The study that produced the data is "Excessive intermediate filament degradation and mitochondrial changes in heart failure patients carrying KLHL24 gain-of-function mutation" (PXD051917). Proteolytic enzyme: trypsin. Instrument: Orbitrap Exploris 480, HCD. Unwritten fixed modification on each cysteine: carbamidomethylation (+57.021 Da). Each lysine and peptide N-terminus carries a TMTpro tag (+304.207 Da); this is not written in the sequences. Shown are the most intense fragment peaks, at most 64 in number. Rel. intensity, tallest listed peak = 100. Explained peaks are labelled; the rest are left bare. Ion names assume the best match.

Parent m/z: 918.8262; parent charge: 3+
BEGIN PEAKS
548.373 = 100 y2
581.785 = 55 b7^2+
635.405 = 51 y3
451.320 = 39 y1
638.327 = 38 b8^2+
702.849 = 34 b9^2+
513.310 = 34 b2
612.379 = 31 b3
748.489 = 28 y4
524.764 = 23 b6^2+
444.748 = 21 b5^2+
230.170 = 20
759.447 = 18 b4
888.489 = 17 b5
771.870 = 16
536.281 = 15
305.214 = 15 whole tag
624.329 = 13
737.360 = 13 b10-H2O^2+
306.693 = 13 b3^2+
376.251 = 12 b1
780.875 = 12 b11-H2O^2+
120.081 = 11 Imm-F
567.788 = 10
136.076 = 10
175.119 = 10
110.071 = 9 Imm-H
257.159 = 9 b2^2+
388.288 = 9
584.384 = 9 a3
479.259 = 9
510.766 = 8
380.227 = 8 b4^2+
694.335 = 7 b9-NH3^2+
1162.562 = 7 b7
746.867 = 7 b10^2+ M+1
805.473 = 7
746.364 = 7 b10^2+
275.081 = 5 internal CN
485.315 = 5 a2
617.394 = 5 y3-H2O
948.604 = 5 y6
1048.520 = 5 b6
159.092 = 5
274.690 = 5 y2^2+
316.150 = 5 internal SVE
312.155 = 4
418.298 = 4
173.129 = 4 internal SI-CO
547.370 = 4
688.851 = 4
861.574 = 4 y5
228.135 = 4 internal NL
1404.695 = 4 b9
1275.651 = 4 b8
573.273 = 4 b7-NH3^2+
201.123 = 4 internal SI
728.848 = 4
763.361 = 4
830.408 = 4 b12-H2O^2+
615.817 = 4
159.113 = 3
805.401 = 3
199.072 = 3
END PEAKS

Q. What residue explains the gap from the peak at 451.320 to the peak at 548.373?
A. The residue mass of proline (P) is 97.053, which matches the gap of 97.053.

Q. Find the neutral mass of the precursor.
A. That works out to 2753.457 Da: (m/z − 1.00728) × 3.

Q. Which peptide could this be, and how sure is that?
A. AHVFECNLESSVESIISPK
Estimated confidence: near certain

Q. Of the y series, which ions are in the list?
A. y1, y2, y3, y4, y5 and y6.

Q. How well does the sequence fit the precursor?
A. The computed m/z is 918.8258; the error is therefore +0.5 ppm.